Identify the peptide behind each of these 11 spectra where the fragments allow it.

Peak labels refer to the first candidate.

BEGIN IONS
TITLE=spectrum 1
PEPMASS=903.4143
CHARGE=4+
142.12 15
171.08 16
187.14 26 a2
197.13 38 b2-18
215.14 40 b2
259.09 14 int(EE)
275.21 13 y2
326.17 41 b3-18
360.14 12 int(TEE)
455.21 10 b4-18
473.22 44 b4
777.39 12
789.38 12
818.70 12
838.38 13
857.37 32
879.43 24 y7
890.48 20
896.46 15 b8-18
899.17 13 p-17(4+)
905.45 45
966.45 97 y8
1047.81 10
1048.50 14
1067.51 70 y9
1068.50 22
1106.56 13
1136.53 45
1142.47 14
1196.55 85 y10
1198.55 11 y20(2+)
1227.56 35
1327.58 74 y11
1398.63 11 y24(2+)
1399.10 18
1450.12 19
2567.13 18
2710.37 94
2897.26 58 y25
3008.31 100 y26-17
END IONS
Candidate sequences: {"LTEELQTVEN[+0.9840]GYHDNPTLEVMETSSEMQEKK": "low", "LTEELQTVENGYHDN[+0.9840]PTLEVMETSSEMQEKK": "very low"}

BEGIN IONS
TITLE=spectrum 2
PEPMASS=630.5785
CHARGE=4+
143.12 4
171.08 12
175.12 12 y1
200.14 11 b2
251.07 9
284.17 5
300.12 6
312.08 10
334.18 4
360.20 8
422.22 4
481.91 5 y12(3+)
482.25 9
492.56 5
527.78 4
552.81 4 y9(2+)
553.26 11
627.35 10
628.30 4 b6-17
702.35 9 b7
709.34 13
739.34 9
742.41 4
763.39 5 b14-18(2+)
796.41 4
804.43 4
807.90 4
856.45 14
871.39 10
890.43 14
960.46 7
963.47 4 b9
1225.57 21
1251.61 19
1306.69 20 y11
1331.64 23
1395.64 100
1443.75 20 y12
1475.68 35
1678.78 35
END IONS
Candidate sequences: {"K[+14.0157]GPQGYGFNLHSDKSRPGQYIR": "low"}

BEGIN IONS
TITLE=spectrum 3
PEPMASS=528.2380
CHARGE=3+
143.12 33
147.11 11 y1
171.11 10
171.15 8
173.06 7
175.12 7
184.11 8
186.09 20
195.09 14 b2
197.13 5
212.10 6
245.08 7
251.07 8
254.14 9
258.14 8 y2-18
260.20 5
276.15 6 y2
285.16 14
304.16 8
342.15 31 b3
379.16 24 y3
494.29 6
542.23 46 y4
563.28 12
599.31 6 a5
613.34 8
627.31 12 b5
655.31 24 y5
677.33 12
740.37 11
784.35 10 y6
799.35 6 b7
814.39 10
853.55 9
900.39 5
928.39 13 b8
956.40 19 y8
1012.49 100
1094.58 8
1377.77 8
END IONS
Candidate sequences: {"GHFWVGDELYCEK": "high"}
Molecular formula: C73H99N17O21S | Bonds covered: 9 of 12

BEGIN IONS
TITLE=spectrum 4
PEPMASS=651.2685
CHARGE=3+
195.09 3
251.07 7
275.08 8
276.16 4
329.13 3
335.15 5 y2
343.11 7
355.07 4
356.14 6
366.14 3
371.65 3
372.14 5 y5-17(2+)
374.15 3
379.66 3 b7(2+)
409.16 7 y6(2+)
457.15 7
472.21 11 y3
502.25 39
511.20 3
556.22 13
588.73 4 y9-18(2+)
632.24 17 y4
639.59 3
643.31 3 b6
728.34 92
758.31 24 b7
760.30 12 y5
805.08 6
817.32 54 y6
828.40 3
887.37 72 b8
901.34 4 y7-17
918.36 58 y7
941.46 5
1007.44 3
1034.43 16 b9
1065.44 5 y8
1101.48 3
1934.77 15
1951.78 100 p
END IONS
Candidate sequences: {"ARGPTC[+57.0215]N[+0.9840]EFTGQC[+57.0215]HC[+57.0215]R": "high"}
Molecular formula: C76H118N28O27S3 | Bonds covered: 9 of 15

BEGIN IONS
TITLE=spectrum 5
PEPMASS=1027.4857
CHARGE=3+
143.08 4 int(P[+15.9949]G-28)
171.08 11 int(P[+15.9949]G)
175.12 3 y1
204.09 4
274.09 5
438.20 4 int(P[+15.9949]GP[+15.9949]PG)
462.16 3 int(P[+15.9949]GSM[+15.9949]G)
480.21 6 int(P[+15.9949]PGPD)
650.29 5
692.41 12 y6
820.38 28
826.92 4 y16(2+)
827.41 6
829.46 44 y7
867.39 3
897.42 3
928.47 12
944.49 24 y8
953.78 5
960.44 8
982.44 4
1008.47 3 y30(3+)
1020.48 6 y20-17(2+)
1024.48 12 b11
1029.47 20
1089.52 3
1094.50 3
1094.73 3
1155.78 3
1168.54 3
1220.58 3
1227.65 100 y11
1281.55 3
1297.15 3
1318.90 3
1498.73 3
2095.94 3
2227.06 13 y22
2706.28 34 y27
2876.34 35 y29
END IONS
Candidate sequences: {"GFP[+15.9949]GP[+15.9949]PGPDGLP[+15.9949]GSM[+15.9949]GPP[+15.9949]GTPSVDHGFLVTR": "very low", "GFP[+15.9949]GPP[+15.9949]GPDGLP[+15.9949]GSM[+15.9949]GP[+15.9949]PGTPSVDHGFLVTR": "very low"}

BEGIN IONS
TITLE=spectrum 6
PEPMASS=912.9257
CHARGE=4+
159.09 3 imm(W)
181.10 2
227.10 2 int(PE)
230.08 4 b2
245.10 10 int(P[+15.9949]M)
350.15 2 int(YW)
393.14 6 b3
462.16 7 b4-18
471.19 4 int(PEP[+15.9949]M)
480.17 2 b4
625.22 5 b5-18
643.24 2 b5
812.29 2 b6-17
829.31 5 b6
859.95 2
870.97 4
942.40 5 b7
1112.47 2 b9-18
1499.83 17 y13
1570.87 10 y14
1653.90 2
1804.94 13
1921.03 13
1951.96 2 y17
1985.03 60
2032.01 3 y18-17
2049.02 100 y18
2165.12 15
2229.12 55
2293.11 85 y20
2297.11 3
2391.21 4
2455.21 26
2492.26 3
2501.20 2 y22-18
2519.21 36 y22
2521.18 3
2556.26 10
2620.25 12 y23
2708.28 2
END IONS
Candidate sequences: {"NDYSYWLSTPEP[+15.9949]MPM[+31.9898]SMAPITGENIRPFISR": "very low", "NDYSYWLSTPEPM[+15.9949]PM[+31.9898]SMAPITGENIRPFISR": "very low"}

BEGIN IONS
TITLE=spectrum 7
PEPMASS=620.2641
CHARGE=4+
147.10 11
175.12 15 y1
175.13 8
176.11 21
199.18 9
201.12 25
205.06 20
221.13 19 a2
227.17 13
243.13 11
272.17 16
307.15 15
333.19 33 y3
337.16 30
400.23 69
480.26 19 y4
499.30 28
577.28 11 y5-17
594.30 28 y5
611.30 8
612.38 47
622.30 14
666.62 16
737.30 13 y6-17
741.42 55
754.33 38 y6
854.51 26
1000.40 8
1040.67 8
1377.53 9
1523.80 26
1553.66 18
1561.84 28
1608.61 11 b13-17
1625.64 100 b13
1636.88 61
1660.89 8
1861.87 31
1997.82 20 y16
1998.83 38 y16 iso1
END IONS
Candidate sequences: {"FTTMPFLFC[+57.0215]NVNDVC[+57.0215]NFASR + a calcium ion in place of two protons (+37.947 Da) (site open)": "low"}

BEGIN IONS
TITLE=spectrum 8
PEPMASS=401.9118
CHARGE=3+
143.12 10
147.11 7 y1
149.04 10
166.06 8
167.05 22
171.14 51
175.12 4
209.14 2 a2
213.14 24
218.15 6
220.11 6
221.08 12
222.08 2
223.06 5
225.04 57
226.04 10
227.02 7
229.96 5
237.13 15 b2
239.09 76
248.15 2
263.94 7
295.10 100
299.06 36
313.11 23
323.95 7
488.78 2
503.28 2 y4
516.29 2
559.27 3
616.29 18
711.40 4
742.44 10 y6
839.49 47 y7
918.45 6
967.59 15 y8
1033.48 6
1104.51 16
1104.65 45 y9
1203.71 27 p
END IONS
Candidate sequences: {"VHKPPK[+14.0157]VQEK": "fairly high"}
Molecular formula: C55H94N16O14 | Bonds covered: 6 of 9

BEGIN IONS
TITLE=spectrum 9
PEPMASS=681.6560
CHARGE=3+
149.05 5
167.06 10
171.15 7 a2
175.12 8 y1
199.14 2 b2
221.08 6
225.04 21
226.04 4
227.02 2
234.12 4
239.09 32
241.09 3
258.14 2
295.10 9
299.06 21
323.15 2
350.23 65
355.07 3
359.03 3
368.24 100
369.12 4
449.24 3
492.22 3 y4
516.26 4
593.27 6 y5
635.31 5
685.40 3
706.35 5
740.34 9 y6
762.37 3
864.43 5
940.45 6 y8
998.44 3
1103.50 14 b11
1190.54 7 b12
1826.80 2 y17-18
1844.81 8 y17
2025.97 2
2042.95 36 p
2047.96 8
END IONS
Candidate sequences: {"VVAQGVGIPEDSIFTMADR and a calcium ion in place of two protons (+37.947 Da), position not fixed by the fragments": "low"}

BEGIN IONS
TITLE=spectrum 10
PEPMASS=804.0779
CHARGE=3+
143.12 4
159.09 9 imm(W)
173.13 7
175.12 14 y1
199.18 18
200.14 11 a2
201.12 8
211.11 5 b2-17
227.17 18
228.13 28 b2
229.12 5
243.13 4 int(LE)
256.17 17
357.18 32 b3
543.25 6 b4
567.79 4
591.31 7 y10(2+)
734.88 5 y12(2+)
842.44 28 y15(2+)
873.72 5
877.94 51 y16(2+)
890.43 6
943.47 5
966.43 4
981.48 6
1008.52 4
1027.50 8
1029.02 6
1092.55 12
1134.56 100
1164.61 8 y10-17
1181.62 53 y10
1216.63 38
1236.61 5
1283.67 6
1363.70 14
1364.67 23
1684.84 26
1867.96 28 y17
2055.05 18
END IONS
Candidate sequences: {"NLEWIAGGTWTPSALK[+14.0157]FAYDR": "very low", "NLEWIAGGTWTPSALKFAYD[+14.0157]R": "very low"}

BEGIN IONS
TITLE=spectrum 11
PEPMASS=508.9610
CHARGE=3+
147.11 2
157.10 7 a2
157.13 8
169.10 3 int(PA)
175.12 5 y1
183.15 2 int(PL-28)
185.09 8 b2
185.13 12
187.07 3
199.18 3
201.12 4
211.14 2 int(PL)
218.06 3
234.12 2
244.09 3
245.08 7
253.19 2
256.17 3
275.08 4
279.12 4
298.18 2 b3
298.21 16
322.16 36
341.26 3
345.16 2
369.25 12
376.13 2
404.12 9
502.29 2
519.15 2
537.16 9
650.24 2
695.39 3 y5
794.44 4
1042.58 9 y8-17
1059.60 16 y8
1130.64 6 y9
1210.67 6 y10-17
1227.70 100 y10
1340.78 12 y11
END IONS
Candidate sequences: {"SPLPAPPR[+14.0157]PFLYR": "fairly high"}
Molecular formula: C74H113N19O16 | Bonds covered: 6 of 12

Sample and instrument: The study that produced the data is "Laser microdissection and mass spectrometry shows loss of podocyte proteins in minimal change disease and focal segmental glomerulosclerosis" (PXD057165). Sample origin: Homo sapiens. Observational proteomic study comparing podocyte proteins in laser-microdissected glomeruli from kidney biopsies of adults with minimal change disease and primary focal segmental glomerulosclerosis against membranous nephropathy (proteinuric control) and time-zero kidney transplant biopsies (nonproteinuric control). Each case was processed and analysed separately by label-free LC-MS/MS. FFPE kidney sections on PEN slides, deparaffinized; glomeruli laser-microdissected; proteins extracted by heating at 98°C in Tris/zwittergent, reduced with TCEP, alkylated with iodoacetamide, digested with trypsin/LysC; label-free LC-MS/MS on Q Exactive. The enzyme used for digestion was trypsin. Mass spectrometer used: Q Exactive.